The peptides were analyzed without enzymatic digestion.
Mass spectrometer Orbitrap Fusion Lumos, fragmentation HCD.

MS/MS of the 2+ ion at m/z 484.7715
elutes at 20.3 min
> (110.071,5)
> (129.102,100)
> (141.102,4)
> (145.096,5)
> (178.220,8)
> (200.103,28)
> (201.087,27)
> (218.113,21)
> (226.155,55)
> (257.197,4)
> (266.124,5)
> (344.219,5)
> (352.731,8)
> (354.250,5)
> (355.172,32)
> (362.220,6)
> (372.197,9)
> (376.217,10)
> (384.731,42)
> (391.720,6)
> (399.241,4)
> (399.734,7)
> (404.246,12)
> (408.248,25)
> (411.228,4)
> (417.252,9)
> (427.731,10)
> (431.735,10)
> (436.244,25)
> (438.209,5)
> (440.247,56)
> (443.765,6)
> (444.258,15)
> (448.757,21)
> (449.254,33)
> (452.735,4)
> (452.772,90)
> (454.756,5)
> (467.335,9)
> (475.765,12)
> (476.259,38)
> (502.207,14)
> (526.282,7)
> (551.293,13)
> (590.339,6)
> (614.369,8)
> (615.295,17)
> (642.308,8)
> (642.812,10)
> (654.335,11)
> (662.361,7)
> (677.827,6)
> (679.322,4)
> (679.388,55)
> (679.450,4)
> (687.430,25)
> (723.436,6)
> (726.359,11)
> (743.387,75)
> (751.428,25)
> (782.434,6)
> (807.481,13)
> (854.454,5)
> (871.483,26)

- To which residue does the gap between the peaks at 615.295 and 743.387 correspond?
  The distance between the peaks is 128.092, which fits the residue mass of lysine (K), 128.095.

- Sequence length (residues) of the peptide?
  Residue count: 8.

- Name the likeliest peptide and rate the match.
  PKKLM[Oxidation]HQA
Confidence: 99%
Alternatives: none

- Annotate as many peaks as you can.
  parent-CH4SO²⁺ = 452.772, y6 = 743.387, b7²⁺ = 440.247, y6-CH4SO = 679.388, b2 = 226.155, parent-NH3²⁺ = 476.259, y3 = 355.172, y2-H2O = 200.103, y2-NH3 = 201.087, y7 = 871.483, y7²⁺ = 436.244, b6-CH4SO = 687.430, b6 = 751.428, y2 = 218.113, y5 = 615.295, y4 = 502.207, y7-CH4SO = 807.481, y5-CH4SO = 551.293, parent-H2O²⁺ = 475.765, y7-CH4SO²⁺ = 404.246, y6-NH3 = 726.359, b7-NH3²⁺ = 431.735, b6²⁺ = 376.217, y7-NH3²⁺ = 427.731, b4 = 467.335, y6²⁺ = 372.197, b5 = 614.369, int KLM[Oxidation]H = 526.282, a6 = 723.436, y7-NH3 = 854.454, immonium H = 110.071, b3 = 354.250, y4-CH4SO = 438.209, int HQ = 266.124, int KK = 257.197

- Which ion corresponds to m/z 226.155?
  m/z 226.155: b2, the first 2 residues (PK), charge 1+.

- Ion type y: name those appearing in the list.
  y2, y3, y4, y5, y6 and y7.